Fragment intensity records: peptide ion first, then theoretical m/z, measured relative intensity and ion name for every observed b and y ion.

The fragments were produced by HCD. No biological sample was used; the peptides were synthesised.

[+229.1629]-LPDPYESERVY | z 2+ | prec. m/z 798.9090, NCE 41
182.0812: 20 [y1]
281.1496: 20 [y2]
343.2543: 470 [b1]
437.2507: 140 [y3]
440.3070: 30 [b2]
555.3340: 549 [b3]
566.2933: 30 [y4]
652.3867: 70 [b4]
653.3253: 170 [y5]
658.8378: 10 [b9++]
782.3679: 60 [y6]
815.4501: 50 [b5]
944.4927: 30 [b6]
945.4312: 50 [y7]
1042.4840: 999 [y8]
1157.5110: 10 [y9]
1160.5673: 10 [b8]
1254.5637: 70 [y10]

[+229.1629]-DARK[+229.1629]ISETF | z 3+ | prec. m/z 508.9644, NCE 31
166.0863: 67 [y1]
345.1971: 400 [b1]
590.8480: 999 [y8++]

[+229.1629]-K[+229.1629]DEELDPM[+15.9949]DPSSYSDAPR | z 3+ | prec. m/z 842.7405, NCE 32
175.1190: 20 [y1]
272.1717: 20 [y2]
343.2088: 160 [y3]
351.7312: 110 [b2++]
416.2525: 40 [b3++]
480.7737: 100 [b4++]
490.2276: 30 [y9++]
537.3158: 60 [b5++]
545.2678: 20 [y5]
594.8293: 999 [b6++]
643.3557: 40 [b7++]
669.7852: 80 [y12++]
702.4550: 20 [b2]
708.3311: 20 [y6]
716.8734: 20 [b8++]
774.3868: 150 [b9++]
795.3632: 30 [y7]
882.3952: 30 [y8]
960.5402: 30 [b4]
979.4479: 390 [y9]
1073.6243: 30 [b5]
1092.5063: 20 [b15++]
1094.4749: 60 [y10]
1188.6512: 150 [b6]
1338.5631: 90 [y12]

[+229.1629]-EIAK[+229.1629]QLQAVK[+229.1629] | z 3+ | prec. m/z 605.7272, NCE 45
359.2128: 929 [b1]
376.2757: 999 [y1]
450.7996: 270 [b4++]
472.2969: 430 [b2]
475.3441: 280 [y2]
514.8289: 360 [b5++]
543.3340: 240 [b3]
546.3813: 400 [y3]
571.3709: 220 [b6++]
635.4002: 330 [b7++]
674.4398: 310 [y4]
787.5239: 140 [y5]
915.5825: 110 [y6]

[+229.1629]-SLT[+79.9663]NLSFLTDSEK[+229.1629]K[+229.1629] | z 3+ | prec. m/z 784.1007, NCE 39
317.2022: 410 [b1]
367.2704: 200 [y2++]
376.2757: 569 [y1]
430.2863: 220 [b2]
431.7917: 30 [y3++]
475.3078: 999 [y4++]
532.8212: 110 [y5++]
583.3451: 150 [y6++]
639.8871: 200 [y7++]
713.4213: 140 [y8++]
733.5336: 90 [y2]
756.9373: 220 [y9++]
813.4794: 80 [y10++]
870.5009: 110 [y11++]
949.6083: 140 [y4]
1064.6353: 120 [y5]
1165.6829: 190 [y6]
1278.7670: 80 [y7]
1512.8674: 40 [y9]

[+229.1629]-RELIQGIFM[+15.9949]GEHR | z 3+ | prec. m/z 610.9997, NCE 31
175.1190: 709 [y1]
258.1606: 110 [b2++]
312.1779: 999 [y2]
314.7026: 110 [b3++]
323.1423: 20 [y5++]
371.2447: 110 [b4++]
386.2713: 20 [b1]
396.6765: 150 [y6++]
435.2740: 360 [b5++]
441.2205: 20 [y3]
463.7847: 340 [b6++]
481.7293: 40 [y8++]
498.2419: 200 [y4]
520.3267: 500 [b7++]
593.8609: 330 [b8++]
628.3979: 50 [b3]
645.2773: 110 [y5]
667.3786: 90 [b9++]
695.8893: 50 [b10++]
741.4821: 100 [b4]
760.4106: 729 [b11++]
792.3458: 280 [y6]
828.9401: 280 [b12++]
869.5406: 70 [b5]
905.4298: 50 [y7]
926.5621: 130 [b6]
962.4512: 170 [y8]
1039.6461: 100 [b7]
1090.5099: 70 [y9]
1186.7146: 40 [b8]

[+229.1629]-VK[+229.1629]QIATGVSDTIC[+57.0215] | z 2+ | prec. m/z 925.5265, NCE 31
179.0485: 200 [y1]
292.1326: 100 [y2]
329.2386: 40 [b1]
393.1802: 10 [y3]
550.3656: 100 [b6++]
578.8763: 160 [b7++]
595.2392: 20 [y5]
628.4105: 340 [b8++]
671.9266: 130 [b9++]
686.4965: 30 [b2]
729.4401: 769 [b10++]
751.3291: 10 [y7]
779.9639: 999 [b11++]
836.5059: 350 [b12++]
852.3768: 10 [y8]
927.6392: 60 [b4]
998.6763: 60 [b5]
1099.7240: 40 [b6]
1156.7454: 20 [b7]
1255.8138: 50 [b8]
1342.8458: 10 [b9]
1457.8728: 20 [b10]
1558.9205: 10 [b11]

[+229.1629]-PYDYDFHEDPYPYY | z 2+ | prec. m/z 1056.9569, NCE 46
182.0812: 40 [y1]
327.2230: 20 [b1]
345.1445: 210 [y2]
442.1973: 50 [y3]
490.2863: 150 [b2]
584.2690: 20 [b7++]
605.3132: 769 [b3]
706.3038: 20 [b9++]
768.3766: 100 [b4]
883.4035: 999 [b5]
1030.4719: 160 [b6]

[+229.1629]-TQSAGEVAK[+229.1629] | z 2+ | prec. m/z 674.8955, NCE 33
331.2179: 370 [b1]
376.2757: 999 [y1]
447.3128: 519 [y2]
459.2765: 430 [b2]
546.3085: 270 [b3]
546.3813: 320 [y3]
617.3456: 280 [b4]
732.4453: 420 [y5]
803.4097: 410 [b6]
890.5145: 410 [y7]
902.4781: 190 [b7]
973.5152: 220 [b8]
1018.5731: 220 [y8]

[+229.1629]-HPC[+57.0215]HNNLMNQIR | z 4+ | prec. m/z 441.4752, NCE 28
175.1190: 90 [y1]
184.1182: 50 [b1++]
265.6559: 10 [y4++]
288.2030: 70 [y2]
292.4763: 40 [b5+++]
330.4906: 539 [b6+++]
367.2291: 160 [b1]
368.1853: 60 [b7+++]
381.1894: 60 [b4++]
416.2616: 110 [y3]
438.2108: 210 [b5++]
449.8798: 10 [b9+++]
495.2323: 999 [b6++]
530.3045: 619 [y4]
551.7743: 340 [b7++]
617.2946: 20 [b8++]
624.3126: 30 [b3]
661.3450: 320 [y5]
674.3160: 20 [b9++]
774.4291: 30 [y6]

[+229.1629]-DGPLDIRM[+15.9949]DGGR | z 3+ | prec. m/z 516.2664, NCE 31
175.1190: 33 [y1]
289.1619: 163 [y3]
345.1971: 65 [b1]
402.2186: 65 [b2]
404.1888: 22 [y4]
410.7083: 923 [y7++]
498.7874: 22 [b7++]
551.2242: 22 [y5]
601.8010: 43 [y11++]
612.3555: 43 [b4]
629.8186: 54 [b9++]
686.8400: 22 [b11++]
727.3824: 999 [b5]
840.4664: 11 [b6]

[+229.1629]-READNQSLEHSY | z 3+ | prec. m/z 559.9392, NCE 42
182.0812: 180 [y1]
193.6393: 20 [b1++]
258.1606: 40 [b2++]
269.1132: 120 [y2]
293.6791: 40 [b3++]
351.1926: 559 [b4++]
386.2713: 20 [b1]
406.1721: 60 [y3]
408.2141: 130 [b5++]
472.2434: 529 [b6++]
515.7594: 999 [b7++]
572.3014: 350 [b8++]
586.3510: 20 [b3]
636.8227: 470 [b9++]
701.3780: 190 [b4]
705.3522: 20 [b10++]
815.4209: 90 [b5]
943.4795: 70 [b6]
1030.5115: 200 [b7]
1143.5956: 50 [b8]
1272.6382: 60 [b9]